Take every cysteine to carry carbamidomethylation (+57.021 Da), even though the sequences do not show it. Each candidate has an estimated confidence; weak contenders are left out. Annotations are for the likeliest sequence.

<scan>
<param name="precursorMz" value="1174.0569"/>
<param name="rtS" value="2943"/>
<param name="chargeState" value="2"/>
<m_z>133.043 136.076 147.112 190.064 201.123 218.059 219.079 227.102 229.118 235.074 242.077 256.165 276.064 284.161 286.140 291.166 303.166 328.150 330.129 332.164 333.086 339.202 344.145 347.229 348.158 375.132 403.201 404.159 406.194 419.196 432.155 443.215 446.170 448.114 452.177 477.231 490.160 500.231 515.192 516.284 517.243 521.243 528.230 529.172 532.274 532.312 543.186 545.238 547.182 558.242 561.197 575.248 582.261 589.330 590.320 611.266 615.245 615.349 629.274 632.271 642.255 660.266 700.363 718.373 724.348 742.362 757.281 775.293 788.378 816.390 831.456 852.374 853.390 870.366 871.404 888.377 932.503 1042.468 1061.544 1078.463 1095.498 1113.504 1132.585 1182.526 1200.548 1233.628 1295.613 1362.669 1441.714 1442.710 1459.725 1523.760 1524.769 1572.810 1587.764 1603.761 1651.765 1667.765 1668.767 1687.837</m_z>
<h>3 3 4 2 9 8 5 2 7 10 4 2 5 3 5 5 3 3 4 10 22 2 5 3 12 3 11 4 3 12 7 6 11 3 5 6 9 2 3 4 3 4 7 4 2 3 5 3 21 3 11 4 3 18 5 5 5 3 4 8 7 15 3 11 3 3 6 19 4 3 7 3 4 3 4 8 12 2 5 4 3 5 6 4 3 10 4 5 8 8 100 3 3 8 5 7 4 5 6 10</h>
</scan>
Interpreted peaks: 133.04 is immonium C(cam), 147.11 is y1, 190.06 is int(GC-CO), 201.12 is a2, 218.06 is int(GC), 227.10 is int(PE), 229.12 is b2, 276.06 is int(CD), 286.14 is b3, 328.15 is int(PET), 330.13 is int(DVD), 333.09 is int(GCD), 347.23 is y3, 375.13 is int(CDV), 432.16 is int(GCDV), 443.22 is int(DVDI), 446.17 is b4, 490.16 is int(CDVD), 528.23 is int(PETAE), 532.31 is y5, 543.19 is b5-H2O, 561.20 is b5, 589.33 is y6, 629.27 is int(PETAET), 632.27 is a6, 642.26 is b6-H2O, 660.27 is b6, 700.36 is y7-H2O, 718.37 is y7, 757.28 is b7-H2O, 775.29 is b7, 831.46 is y8, 870.37 is b8-H2O, 888.38 is b8, 932.50 is y9, 1061.54 is y10, 1132.59 is y11, 1233.63 is y12, 1362.67 is y13, 1441.71 is y14-H2O, 1442.71 is y14-NH3, 1459.73 is y14, 1572.81 is y15, 1687.84 is y16
Best hit: DIGCDVDIPETAETLEGNASIK
ID confidence: good
Other possibilities: nothing close
Modified residues: only the fixed ones
Formula: C97H159N25O40S
Theoretical neutral mass: 2346.0897 Da
Error: +4.1 ppm
Order not shown by the fragments: D1-I2, N18-A19, S20-I21

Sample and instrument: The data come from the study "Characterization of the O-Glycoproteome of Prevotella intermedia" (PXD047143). The material is from Prevotella intermedia ATCC 25611 = DSM 20706. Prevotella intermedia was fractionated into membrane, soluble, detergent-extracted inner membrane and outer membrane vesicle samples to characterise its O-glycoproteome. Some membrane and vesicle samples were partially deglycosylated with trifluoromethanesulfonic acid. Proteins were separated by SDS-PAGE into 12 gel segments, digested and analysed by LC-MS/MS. Experimental condition: strain: ATCC 25611. Protein cleavage by trypsin. Instrument of acquisition: Orbitrap Fusion Lumos.